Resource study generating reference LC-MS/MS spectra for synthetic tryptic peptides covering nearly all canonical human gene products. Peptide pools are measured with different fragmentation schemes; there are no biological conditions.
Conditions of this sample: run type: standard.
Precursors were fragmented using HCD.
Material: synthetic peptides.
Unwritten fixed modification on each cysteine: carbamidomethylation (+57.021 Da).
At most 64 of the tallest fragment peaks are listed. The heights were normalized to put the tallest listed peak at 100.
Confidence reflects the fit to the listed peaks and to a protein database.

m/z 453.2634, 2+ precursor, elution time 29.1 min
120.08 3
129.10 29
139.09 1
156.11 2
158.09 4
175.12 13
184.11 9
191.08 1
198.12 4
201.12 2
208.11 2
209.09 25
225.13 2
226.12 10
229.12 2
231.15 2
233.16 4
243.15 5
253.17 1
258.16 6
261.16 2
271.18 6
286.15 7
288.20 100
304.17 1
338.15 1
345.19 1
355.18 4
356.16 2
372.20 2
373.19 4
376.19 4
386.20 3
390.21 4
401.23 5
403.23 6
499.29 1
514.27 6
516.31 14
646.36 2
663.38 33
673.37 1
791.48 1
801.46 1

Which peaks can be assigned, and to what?
175.12 (y1 +R) | 288.20 (y2 +L) | 403.23 (y3 +D) | 516.31 (y4 +I) | 663.38 (y5 +F) | 791.48 (y6 +K) | 243.15 (b2 +NK) | 390.21 (b3 +F) | 158.09 (y1-NH3) | 271.18 (y2-NH3) | 386.20 (y3-NH3) | 499.29 (y4-NH3) | 646.36 (y5-NH3) | 225.13 (b2-H2O) | 226.12 (b2-NH3) | 372.20 (b3-H2O) | 373.19 (b3-NH3) | 201.12 (int(ID-CO)) | 229.12 (int(ID)) | 233.16 (int(FI-CO)) | 261.16 (int(FI)) | 376.19 (int(FID)) | 120.08 (imm(F))

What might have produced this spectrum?
NKFIDLR (99%)